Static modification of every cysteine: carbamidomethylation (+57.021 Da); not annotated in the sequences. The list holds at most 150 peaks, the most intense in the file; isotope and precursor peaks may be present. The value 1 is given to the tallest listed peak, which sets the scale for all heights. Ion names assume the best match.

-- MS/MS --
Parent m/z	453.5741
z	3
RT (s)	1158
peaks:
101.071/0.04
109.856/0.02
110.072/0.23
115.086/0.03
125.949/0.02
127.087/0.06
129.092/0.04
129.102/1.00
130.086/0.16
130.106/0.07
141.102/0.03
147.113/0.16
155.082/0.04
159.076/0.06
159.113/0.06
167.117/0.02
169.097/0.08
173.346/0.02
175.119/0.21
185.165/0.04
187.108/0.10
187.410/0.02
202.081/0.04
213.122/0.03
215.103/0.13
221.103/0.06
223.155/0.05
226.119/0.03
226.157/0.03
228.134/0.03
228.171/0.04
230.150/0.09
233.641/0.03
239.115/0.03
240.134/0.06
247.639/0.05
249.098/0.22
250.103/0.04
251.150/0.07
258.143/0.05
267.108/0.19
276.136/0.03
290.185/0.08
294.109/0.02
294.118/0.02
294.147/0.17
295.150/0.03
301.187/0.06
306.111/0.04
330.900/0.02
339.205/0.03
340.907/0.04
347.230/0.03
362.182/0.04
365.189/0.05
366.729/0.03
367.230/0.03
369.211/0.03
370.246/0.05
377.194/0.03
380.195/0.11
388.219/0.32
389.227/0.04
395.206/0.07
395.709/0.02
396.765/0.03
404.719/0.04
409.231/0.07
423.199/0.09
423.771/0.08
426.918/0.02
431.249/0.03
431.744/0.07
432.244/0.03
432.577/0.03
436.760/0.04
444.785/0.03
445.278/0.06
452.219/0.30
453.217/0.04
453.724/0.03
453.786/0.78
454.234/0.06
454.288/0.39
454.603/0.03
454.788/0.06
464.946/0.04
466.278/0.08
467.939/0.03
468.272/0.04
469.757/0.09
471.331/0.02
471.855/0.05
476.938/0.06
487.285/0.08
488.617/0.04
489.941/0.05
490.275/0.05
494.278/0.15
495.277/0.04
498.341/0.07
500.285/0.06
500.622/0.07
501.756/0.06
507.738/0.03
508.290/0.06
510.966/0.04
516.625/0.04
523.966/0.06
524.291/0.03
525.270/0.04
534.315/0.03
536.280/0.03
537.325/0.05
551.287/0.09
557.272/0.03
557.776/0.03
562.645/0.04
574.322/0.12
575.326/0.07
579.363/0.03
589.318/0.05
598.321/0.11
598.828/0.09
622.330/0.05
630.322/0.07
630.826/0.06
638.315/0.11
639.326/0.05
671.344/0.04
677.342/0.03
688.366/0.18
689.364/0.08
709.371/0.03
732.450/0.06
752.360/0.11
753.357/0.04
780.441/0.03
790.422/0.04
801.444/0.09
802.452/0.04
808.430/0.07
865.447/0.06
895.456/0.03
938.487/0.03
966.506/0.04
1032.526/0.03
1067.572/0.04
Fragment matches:
imm(H): 110.072
y1-H2O+: 129.102
y1-NH3+: 130.086
y1-H2O+ iso1: 130.106
y1+: 147.113
b2+: 228.171
y2-CH4SO+: 230.150
internal-VSA-H2O: 240.134
b4++: 247.639
internal-VSA: 258.143
y2-H2O+: 276.136
y2+: 294.147
y2+ iso1: 295.150
y3-CH4SO+: 301.187
internal-SAM(ox): 306.111
b3-H2O+: 339.205
internal-EHI-H2O: 362.182
y3+: 365.189
internal-KEH-H2O: 377.194
internal-EHI: 380.195
y4-CH4SO+: 388.219
internal-KEH: 395.206
b7++: 404.719
parent-CH4SO+++: 432.244
parent-CH4SO+++ iso1: 432.577
a4+: 466.278
y9-CH4SO++: 469.757
y5-CH4SO+: 487.285
b4+: 494.278
b4+ iso1: 495.277
y9++: 501.756
internal-KEHI: 508.290
y5+: 551.287
y10-H2O++: 557.272
y10-H2O++ iso1: 557.776
y6-CH4SO+: 574.322
y6-CH4SO+ iso1: 575.326
y11-CH4SO++: 598.321
y11-CH4SO++ iso1: 598.828
y11++: 630.322
y11++ iso1: 630.826
y6+: 638.315
y7-CH4SO+: 688.366
y7-CH4SO+ iso1: 689.364
y7+: 752.360
y7+ iso1: 753.357
a7+: 780.441
b7-H2O+: 790.422
y8-CH4SO+: 801.444
y8-CH4SO+ iso1: 802.452
b7+: 808.430
y8+: 865.447
Candidate sequences:
- VKEHINSVSAM(ox)K, probability 99%
Modifications: oxidation on M11; Formula: C57H99N17O19S; Cleavages seen: 10 of 11; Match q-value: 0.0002; Protein: Cytoplasmic dynein 1 heavy chain 1 (DYNC1H1, Q14204); Location: 1497-1508; Precursor neutral mass: 1357.700 Da

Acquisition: The material is from Homo sapiens. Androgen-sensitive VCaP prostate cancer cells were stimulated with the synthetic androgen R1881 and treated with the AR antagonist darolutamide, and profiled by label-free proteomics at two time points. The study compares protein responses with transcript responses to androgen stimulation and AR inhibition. Protease: trypsin. MS2 spectra: HCD, acquired on Q Exactive Plus.